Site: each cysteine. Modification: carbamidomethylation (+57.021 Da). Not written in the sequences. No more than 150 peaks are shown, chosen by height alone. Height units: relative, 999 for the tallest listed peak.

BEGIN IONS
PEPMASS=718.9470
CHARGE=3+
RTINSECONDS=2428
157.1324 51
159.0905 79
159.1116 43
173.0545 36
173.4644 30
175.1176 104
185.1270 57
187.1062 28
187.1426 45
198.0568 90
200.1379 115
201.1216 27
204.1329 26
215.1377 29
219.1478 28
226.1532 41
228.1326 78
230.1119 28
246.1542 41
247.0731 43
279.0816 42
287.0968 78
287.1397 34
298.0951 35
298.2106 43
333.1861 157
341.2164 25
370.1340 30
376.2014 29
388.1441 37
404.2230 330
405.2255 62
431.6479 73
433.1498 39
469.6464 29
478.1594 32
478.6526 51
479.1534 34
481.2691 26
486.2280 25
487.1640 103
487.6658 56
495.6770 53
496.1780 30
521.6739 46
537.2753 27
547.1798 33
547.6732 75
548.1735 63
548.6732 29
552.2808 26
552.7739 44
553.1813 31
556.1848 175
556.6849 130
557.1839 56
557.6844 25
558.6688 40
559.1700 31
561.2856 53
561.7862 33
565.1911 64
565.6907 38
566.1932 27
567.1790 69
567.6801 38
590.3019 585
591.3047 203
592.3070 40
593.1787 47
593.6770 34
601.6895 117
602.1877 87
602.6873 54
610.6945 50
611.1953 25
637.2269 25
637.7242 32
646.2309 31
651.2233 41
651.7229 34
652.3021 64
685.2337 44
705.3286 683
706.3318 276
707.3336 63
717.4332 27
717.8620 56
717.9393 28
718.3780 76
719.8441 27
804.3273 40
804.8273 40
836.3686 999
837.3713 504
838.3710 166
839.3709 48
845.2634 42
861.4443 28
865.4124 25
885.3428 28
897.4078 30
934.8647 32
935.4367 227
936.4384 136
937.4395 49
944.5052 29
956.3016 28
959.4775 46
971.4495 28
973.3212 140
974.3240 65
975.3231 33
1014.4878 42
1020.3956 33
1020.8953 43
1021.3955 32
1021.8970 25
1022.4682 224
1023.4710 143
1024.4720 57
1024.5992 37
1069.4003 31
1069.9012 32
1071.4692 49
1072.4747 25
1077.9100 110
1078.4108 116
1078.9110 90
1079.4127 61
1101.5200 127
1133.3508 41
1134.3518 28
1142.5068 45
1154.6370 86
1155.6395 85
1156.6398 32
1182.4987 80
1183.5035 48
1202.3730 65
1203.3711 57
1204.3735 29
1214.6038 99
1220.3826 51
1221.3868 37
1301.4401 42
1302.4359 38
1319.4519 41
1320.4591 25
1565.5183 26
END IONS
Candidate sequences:
1. N[Deamidated]GNTCHCQCSVMDWASAR | confident
Mods: deamidation on N1; Calculated monoisotopic mass: 2153.8136 Da; Error: +2.6 ppm; Bonds covered: 17 of 17; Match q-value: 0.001; Neutral mass: 2153.819 Da; Order not fixed by the main ion series: none
What each peak is: 836.3686 -> y7 | 705.3286 -> y6 | 590.3019 -> y5 | 837.3713 -> y7 iso1 | 404.2230 -> y4 | 706.3318 -> y6 iso1 | 935.4367 -> y8 | 1022.4682 -> y9 | 591.3047 -> y5 iso1 | 838.3710 -> y7 iso2 | 333.1861 -> y3 | 1023.4710 -> y9 iso1 | 973.3212 -> b8 | 936.4384 -> y8 iso1 | 601.6895 -> b10-H2O++ | 1078.4108 -> p++ iso1 | 1077.9100 -> p++ | 175.1176 -> y1 | 487.1640 -> b8++ | 1078.9110 -> p++ iso2 | 602.1877 -> b10-H2O++ iso1 | 1182.4987 -> y10 | 159.0905 -> Imm-W | 287.0968 -> b3 | 567.1790 -> b9++ | 974.3240 -> b8 iso1 | 1202.3730 -> b10-H2O | 707.3336 -> y6 iso2 | 405.2255 -> y4 iso1 | 1079.4127 -> p++ iso3 | 1203.3711 -> b10-H2O iso1 | 1024.4720 -> y9 iso2 | 487.6658 -> b8++ iso1 | 602.6873 -> b10-H2O++ iso2 | 1220.3826 -> b10 | 478.6526 -> b8-NH3++ | 610.6945 -> b10++ | 937.4395 -> y8 iso2 | 839.3709 -> y7 iso3 | 1183.5035 -> y10 iso1 | 685.2337 -> b6 | 247.0731 -> internal MD | 159.1116 -> internal SV-CO | 1020.8953 -> y17++ iso1 | 845.2634 -> b7 | 1301.4401 -> b11-H2O | 246.1542 -> y2 | 1319.4519 -> b11 | 1133.3508 -> b9 | 651.2233 -> b11-H2O++ | 558.6688 -> b9-NH3++ | 804.3273 -> y13++ | 592.3070 -> y5 iso2 | 804.8273 -> y13++ iso1 | 433.1498 -> internal MDW | 1302.4359 -> b11-H2O iso1 | 567.6801 -> b9++ iso1 | 388.1441 -> b4 | 1221.3868 -> b10 iso1 | 173.0545 -> b2 | 298.0951 -> internal CH | 479.1534 -> b8-NH3++ iso1 | 287.1397 -> y5-NH3++ | 651.7229 -> b11-H2O++ iso1 | 1020.3956 -> y17++ | 975.3231 -> b8 iso2 | 1021.3955 -> y17++ iso2 | 934.8647 -> y15++ | 478.1594 -> b8-H2O++ | 559.1700 -> internal TCHC | 370.1340 -> b4-H2O | 1204.3735 -> b10-H2O iso2 | 187.1062 -> internal SV | 956.3016 -> b8-NH3 | 1134.3518 -> b9 iso1 | 230.1119 -> internal ASA | 1565.5183 -> b13 | 1021.8970 -> y17++ iso3 | 1320.4591 -> b11 iso1 | 611.1953 -> b10++ iso1

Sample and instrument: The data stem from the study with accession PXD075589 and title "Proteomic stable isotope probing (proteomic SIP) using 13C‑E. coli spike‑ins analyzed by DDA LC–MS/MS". Experimental condition: organism: mouse gut microbiome with Escherichia coli spike-in; material: feces peptides spiked with E. coli peptides; treatment: 13C-labeled E. coli peptide spike-in; dose: 50 atom% 13C. Digestion enzyme: trypsin. MS instrument: Orbitrap Fusion | fragmentation: HCD.